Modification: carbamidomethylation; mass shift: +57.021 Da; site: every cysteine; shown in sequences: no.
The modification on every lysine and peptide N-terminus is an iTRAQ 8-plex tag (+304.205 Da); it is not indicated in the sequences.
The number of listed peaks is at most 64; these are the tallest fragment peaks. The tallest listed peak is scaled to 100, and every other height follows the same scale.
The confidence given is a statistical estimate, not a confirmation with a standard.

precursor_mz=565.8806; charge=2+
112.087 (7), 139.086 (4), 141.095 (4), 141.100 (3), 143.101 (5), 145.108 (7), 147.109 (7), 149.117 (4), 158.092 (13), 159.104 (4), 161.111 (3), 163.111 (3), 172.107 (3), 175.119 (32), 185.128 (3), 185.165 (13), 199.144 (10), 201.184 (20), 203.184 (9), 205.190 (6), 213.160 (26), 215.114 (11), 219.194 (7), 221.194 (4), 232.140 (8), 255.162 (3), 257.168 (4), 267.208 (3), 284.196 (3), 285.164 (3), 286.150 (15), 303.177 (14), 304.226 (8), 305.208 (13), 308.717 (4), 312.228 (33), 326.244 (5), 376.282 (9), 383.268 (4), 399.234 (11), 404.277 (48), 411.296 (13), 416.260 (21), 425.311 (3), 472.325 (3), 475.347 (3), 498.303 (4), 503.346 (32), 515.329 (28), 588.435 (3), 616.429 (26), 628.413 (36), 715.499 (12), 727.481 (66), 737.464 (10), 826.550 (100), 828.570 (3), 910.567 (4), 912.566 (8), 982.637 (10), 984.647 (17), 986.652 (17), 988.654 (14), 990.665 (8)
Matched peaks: {"y7": 727.48, "b1": 404.28, "y6": 628.41, "VIV internal": 312.23, "y1": 175.12, "b2": 503.35, "y5": 515.33, "b3": 616.43, "VI internal": 213.16, "y4": 416.26, "y3-17": 286.15, "y3": 303.18, "VI-28 internal": 185.17, "y1-17": 158.09, "b4": 715.50, "y4-17": 399.23, "y2-17": 215.11, "a1": 376.28, "y2": 232.14, "immonium R-17": 112.09, "IVL internal": 326.24, "y5-17": 498.30, "VLA internal": 284.20, "VIVL internal": 425.31, "LA internal": 185.13, "y3-18": 285.16, "a3": 588.44}
Sequence: VVIVLAGR (99%)
Chemical formula: C45[13C]7H95N14[15N]O12; Monoisotopic mass: 1129.7490 Da; Matched intensity: 58%; Backbone bonds with an ion: 7 of 7; From protein: KOW domain-containing protein (PHATRDRAFT_17846, B7FQQ4); Residues: 9-16; Neutral mass: 1129.747 Da; Order not shown by the fragments: none

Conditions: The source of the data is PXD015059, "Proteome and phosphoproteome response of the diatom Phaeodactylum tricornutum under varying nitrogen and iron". Organism of origin: Phaeodactylum tricornutum. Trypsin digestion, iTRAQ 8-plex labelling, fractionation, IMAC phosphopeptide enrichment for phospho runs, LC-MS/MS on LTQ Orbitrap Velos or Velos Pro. Recorded for this sample: material: cells. The protease used was trypsin. The mass spectrometer was LTQ Orbitrap Velos.